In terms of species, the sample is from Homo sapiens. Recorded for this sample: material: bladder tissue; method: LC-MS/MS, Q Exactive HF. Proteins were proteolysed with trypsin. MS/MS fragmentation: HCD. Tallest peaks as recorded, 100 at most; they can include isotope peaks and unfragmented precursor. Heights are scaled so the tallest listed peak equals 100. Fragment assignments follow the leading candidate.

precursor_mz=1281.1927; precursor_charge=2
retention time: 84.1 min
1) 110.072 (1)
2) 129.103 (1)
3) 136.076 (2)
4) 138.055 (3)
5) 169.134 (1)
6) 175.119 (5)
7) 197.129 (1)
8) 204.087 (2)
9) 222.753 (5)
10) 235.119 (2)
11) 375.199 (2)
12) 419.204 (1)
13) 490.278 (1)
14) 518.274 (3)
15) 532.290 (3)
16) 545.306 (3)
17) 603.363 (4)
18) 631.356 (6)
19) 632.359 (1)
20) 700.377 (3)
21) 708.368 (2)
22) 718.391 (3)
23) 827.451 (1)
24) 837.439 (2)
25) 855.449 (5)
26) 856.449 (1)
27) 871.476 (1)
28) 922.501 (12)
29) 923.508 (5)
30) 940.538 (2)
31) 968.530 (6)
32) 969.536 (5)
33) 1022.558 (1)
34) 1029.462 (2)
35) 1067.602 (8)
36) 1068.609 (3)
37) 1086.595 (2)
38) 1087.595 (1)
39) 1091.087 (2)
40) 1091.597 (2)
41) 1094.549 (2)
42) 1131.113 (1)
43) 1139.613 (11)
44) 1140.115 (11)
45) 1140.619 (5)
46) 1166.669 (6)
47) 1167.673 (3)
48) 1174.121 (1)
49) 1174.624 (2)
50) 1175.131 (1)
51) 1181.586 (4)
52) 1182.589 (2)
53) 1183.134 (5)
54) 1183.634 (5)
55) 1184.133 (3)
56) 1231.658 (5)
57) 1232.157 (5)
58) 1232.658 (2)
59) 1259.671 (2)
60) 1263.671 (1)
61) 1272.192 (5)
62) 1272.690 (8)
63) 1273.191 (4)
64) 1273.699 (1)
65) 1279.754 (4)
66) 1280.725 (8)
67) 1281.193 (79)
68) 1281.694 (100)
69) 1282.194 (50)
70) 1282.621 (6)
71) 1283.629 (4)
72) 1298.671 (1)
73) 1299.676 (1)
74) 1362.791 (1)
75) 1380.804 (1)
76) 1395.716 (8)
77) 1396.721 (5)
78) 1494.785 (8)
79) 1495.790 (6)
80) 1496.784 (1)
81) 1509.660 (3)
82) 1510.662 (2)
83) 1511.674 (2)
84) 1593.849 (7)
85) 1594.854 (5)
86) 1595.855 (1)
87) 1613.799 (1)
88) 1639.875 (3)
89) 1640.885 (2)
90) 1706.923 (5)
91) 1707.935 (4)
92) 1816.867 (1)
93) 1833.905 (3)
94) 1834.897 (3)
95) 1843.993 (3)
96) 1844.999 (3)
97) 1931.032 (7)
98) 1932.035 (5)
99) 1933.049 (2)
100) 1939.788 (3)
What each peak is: 175.119 -> y_1 +R | 375.199 -> y_3 +AE | 545.306 -> y_5 +GL | 708.368 -> y_6 +Y | 922.501 -> y_8 +TL | 1094.549 -> y_10 +GD | 1181.586 -> y_11 +S | 1395.716 -> y_13 +LT | 1494.785 -> y_14 +V | 1593.849 -> y_15 +V | 1706.923 -> y_16 +L | 1843.993 -> y_17 +H | 1931.032 -> y_18 +S | 1022.558 -> y_19(2+) +L | 1091.087 -> y_20(2+) +H | 1139.613 -> y_21(2+) +P | 1183.134 -> y_22(2+) +S | 1231.658 -> y_23(2+) +P | 197.129 -> b_2 +VP | 518.274 -> b_5 +SPH | 631.356 -> b_6 +L | 718.391 -> b_7 +S | 855.449 -> b_8 +H | 968.530 -> b_9 +L | 1067.602 -> b_10 +V | 1166.669 -> b_11 +V | 1380.804 -> b_13 +LT | 1639.875 -> b_16 +SGD | 1131.113 -> y_21-NH3(2+) | 1174.121 -> y_22-H2O(2+) | 1174.624 -> y_22-NH3(2+) | 700.377 -> b_7-H2O | 837.439 -> b_8-H2O | 1362.791 -> b_13-H2O | 169.134 -> a_2 | 490.278 -> a_5 | 603.363 -> a_6 | 827.451 -> a_8 | 940.538 -> a_9 | 1272.192 -> prec-H2O(2+) | 1272.690 -> prec-NH3(2+) | 1281.193 -> prec(2+) | 235.119 -> internal PH | 419.204 -> internal PSPH | 532.290 -> internal PSPHL | 110.072 -> imm H | 136.076 -> imm Y | 632.359 -> b_6 iso1 | 856.449 -> b_8 iso1 | 923.508 -> y_8 iso1 | 969.536 -> b_9 iso1 | 1068.609 -> b_10 iso1 | 1091.597 -> y_20(2+) iso1 | 1140.115 -> y_21(2+) iso1 | 1140.619 -> y_21(2+) iso2 | 1167.673 -> b_11 iso1 | 1175.131 -> y_22-NH3(2+) iso1 | 1182.589 -> y_11 iso1 | 1183.634 -> y_22(2+) iso1 | 1184.133 -> y_22(2+) iso2 | 1232.157 -> y_23(2+) iso1 | 1232.658 -> y_23(2+) iso2 | 1273.191 -> prec-NH3(2+) iso1 | 1273.699 -> prec-NH3(2+) iso2 | 1281.694 -> prec(2+) iso1 | 1282.194 -> prec(2+) iso2 | 1396.721 -> y_13 iso1 | 1495.790 -> y_14 iso1 | 1496.784 -> y_14 iso2 | 1594.854 -> y_15 iso1 | 1595.855 -> y_15 iso2 | 1640.885 -> b_16 iso1 | 1707.935 -> y_16 iso1 | 1844.999 -> y_17 iso1 | 1932.035 -> y_18 iso1 | 1933.049 -> y_18 iso2
First choice: VPSPHLSHLVVLTSGDTLYGLAER
Match confidence: 99%
Mods: none; Error: +2.3 ppm; Share of listed intensity explained: 89%; Bonds covered: 18 of 23; Taxon: Homo sapiens